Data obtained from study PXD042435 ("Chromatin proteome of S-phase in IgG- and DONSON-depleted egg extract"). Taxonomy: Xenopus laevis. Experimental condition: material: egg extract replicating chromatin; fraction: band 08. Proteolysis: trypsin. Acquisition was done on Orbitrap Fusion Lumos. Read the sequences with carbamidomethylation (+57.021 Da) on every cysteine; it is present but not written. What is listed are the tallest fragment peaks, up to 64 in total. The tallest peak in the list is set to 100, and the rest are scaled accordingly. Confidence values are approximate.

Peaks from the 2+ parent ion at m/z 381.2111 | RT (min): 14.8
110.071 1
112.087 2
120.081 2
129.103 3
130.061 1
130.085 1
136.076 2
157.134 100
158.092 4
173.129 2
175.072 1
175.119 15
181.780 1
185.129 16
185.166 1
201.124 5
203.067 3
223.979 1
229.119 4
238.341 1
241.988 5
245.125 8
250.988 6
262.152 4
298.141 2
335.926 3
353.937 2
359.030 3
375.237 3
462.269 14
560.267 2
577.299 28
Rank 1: ALDSLSR [leaning]; ALDSSLR [doubtful]
Different peptides fit this precursor.
Fragment ions, assuming the first: 112.087 [R-NH3 immonium]; 157.134 [a2]; 158.092 [y1-NH3]; 173.129 [int SL-CO]; 175.072 [int DS-CO]; 175.119 [y1]; 185.129 [b2]; 201.124 [int SL]; 203.067 [int DS]; 229.119 [int LD]; 245.125 [y2-NH3]; 262.152 [y2]; 375.237 [y3]; 462.269 [y4]; 560.267 [y5-NH3]; 577.299 [y5]